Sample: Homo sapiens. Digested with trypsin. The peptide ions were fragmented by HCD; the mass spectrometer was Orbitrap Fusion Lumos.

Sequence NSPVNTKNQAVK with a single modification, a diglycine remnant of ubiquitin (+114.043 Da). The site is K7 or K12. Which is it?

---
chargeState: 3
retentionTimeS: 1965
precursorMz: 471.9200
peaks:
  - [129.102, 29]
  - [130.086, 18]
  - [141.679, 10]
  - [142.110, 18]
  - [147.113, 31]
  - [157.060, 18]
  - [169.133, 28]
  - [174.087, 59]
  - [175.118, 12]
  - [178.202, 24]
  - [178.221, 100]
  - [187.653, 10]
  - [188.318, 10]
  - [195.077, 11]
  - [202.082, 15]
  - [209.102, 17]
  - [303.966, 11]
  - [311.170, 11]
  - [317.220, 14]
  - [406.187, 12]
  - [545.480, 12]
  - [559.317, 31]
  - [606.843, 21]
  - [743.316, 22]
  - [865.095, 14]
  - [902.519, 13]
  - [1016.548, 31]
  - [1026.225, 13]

K7 carries the modification: NSPVNTK[GG]NQAVK. Localization to K7 is in line with y1 at 147.113 and y3 at 317.220; localization to K12 is not.

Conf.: 0.99
Annotated peaks:
147.113: y1
317.220: y3
559.317: y5
902.519: y7
1016.548: y8
606.843: y10(2+)
202.082: b2
129.102: y1-H2O
130.086: y1-NH3
174.087: a2
311.170: internal PVN